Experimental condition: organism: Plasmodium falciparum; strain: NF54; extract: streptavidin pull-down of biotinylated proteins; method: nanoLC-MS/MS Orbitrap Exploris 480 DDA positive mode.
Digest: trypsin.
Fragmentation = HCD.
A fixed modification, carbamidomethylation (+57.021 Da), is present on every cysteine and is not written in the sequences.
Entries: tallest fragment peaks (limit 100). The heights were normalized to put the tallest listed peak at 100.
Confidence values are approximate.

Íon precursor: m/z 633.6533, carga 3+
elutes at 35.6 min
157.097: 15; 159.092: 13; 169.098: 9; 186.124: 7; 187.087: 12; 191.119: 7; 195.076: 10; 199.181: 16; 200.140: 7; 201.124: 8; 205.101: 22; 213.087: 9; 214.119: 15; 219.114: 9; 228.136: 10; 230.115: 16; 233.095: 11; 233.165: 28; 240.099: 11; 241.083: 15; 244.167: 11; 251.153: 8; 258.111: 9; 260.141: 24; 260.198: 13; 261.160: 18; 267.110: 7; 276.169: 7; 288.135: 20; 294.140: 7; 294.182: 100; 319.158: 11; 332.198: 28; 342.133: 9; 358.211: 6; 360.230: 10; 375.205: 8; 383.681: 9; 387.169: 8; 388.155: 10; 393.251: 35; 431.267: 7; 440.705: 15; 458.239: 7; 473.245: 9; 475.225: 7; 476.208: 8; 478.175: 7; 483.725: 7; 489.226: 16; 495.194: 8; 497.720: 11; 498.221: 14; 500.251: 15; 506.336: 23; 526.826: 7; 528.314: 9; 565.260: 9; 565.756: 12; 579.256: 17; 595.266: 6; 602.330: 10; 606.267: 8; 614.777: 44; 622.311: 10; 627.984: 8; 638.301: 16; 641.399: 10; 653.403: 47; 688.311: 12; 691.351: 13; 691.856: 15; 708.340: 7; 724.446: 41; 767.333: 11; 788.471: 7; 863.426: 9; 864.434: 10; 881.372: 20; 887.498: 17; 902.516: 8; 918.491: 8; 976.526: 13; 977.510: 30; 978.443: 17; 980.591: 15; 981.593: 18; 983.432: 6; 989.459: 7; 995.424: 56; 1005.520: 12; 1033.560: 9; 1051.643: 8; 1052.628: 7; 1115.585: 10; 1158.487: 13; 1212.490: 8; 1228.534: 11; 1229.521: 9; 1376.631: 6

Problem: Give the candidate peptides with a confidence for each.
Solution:
1. QEFIHENNYAFLVFK [0.99]

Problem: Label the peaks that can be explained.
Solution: 294.182 y2+, 995.424 b8-NH3+, 653.403 y5+, 614.777 b10-H2O++, 724.446 y6+, 393.251 y3+, 233.165 int(FI-CO), 332.198 int(AFL), 506.336 y4+, 881.372 b7-NH3+, 261.160 int(FI), 579.256 b9-H2O++, 887.498 y7+, 638.301 b5-NH3+, 230.115 a2+, 500.251 b4-H2O+, 241.083 b2-NH3+, 440.705 b7-H2O++, 691.856 y11++ M+1, 498.221 b8-NH3++, 691.351 y11++, 1158.487 b9-NH3+, 688.311 b11-H2O++, 240.099 b2-H2O+, 767.333 b6-NH3+, 319.158 b5-H2O++, 1228.534 b10-H2O+, 497.720 b8-H2O++, 360.230 int(FLV), 388.155 b3-NH3+, 1115.585 y9+, 1229.521 b10-NH3+, 258.111 b2+, 383.681 b6-H2O++, 219.114 int(AF), 627.984 parent-NH3+++, 495.194 int(HENN), 387.169 b3-H2O+, 251.153 int(IH), 276.169 y2-H2O+, 267.110 int(HE), 431.267 int(AFLV), 191.119 int(AF-CO)

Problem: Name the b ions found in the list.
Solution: b2.

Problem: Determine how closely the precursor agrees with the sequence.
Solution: Theoretical m/z = 633.6527, thus error = +0.9 ppm.

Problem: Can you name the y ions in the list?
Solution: y2, y3, y4, y5, y6, y7, y9 and y11.

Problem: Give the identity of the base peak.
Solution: Peak at m/z 294.182, assigned y2+: the last 2 residues (FK), charge 1+.